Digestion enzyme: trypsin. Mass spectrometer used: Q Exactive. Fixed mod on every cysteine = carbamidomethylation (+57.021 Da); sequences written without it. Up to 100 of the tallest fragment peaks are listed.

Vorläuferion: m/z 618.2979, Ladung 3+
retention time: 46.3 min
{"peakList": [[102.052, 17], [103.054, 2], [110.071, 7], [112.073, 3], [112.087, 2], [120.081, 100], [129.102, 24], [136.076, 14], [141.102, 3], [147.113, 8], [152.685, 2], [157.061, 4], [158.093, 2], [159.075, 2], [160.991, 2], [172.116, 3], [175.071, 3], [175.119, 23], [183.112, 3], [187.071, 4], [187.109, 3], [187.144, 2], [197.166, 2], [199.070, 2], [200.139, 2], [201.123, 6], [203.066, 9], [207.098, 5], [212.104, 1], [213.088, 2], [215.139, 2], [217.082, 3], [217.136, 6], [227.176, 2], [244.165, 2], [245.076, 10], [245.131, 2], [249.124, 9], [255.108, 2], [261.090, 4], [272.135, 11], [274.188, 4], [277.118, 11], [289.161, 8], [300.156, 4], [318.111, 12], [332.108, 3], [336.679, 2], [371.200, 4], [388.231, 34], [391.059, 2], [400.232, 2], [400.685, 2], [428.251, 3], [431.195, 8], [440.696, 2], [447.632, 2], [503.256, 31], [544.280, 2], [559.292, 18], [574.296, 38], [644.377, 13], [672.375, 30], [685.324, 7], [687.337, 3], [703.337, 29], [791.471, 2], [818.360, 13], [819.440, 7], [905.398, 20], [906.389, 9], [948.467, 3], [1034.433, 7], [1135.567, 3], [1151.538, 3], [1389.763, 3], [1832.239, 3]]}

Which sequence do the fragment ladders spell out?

Taking the precursor at m/z 618.2979 with its charge of 3+, we get a neutral mass of 1851.872 Da.

y series, read from the C-terminus, beginning at water plus a proton (19.018):
y1 175.119: +156.101 = R
y2 289.161: +114.042 = N
y3 388.231: +99.070 = V
y4 503.256: +115.025 = D
y5 574.296: +71.040 = A
y6 703.337: +129.041 = E
y7 818.360: +115.023 = D
y8 905.398: +87.038 = S
y9 1034.433: +129.035 = E
Interval from the last y ion to the full peptide (MH+): 818.45 = a stretch that the mass alone does not identify

The b series is read from the N-terminus and starts from a proton (1.007):
b(n) 428.251: +427.244 = a stretch that the mass alone does not identify
b(n) 559.292: +131.041 = M
b(n) 672.375: +113.083 = L/I
b(n) 819.440: +147.065 = F

Putting the steps together: {427.244}MLFESDEADVNR. This is not a full sequence. I and L are not distinguished.

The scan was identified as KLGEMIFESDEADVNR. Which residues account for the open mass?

427.244: KLGE, 427.243 by calculation
Calculated mass 1851.867 Da; observed 1851.872 Da.

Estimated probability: 99%
Annotation:
- y1, 175.119
- y2, 289.161
- y3, 388.231
- y4, 503.256
- y5, 574.296
- y6, 703.337
- y7, 818.360
- y8, 905.398
- y9, 1034.433
- b4, 428.251
- b5, 559.292
- b6, 672.375
- b7, 819.440
- y1-NH3, 158.093
- y2-NH3, 272.135
- y3-NH3, 371.200
- y6-H2O, 685.324
- y7-H2O^2, 400.685
- b3-H2O^2, 141.102
- a6, 644.377
- int. GE-CO, 159.075
- int. SD-CO, 175.071
- int. GE, 187.071
- int. ES-H2O, 199.070
- int. SD, 203.066
- int. ES, 217.082
- int. MI-CO, 217.136
- int. DE, 245.076
- int. MI, 245.131
- int. FE-CO, 249.124
- int. EM, 261.090
- int. FE, 277.118
- int. LGE, 300.156
- int. GEM, 318.111
- int. ESD, 332.108
- int. LGEM, 431.195
- immonium R-NH3, 112.087
- immonium F, 120.081